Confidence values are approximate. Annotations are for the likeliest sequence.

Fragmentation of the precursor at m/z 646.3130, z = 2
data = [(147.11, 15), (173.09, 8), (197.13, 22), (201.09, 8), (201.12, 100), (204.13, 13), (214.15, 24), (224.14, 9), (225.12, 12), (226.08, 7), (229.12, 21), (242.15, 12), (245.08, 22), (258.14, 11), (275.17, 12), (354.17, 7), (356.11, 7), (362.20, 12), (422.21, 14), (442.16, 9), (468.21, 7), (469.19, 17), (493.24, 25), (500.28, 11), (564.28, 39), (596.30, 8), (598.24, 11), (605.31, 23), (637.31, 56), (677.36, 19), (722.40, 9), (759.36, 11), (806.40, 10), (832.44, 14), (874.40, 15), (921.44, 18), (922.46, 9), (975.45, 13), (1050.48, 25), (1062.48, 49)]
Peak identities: 147.11 = y_1, 214.15 = a_2, 224.14 = b_2-H2O, 225.12 = b_2-NH3, 242.15 = b_2, 245.08 = internal-ED, 258.14 = y_2-NH3, 275.17 = y_2, 354.17 = b_3-NH3, 422.21 = y_3, 468.21 = b_4-H2O, 469.19 = b_4-NH3, 493.24 = y_4, 500.28 = y_5-CH4SO, 564.28 = y_5, 598.24 = b_5-NH3, 637.31 = p-H2O^2+, 677.36 = y_6, 806.40 = y_7, 921.44 = y_8, 1050.48 = y_9
Matches:
1) QLEDELAAM[Oxidation]QK - near certain, 99%
Modified residues: oxidation on M9; Taxon: Bos taurus; Observed mass: 1290.611 Da; Residues the ladder does not order: Q1-L2

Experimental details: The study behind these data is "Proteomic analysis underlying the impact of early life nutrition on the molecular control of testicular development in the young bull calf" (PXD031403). The origin of the sample is Bos taurus. The sample: material: testes parenchyma. Digestion of the proteins employed trypsin. The peptide ions were fragmented by HCD; the mass spectrometer was Q Exactive.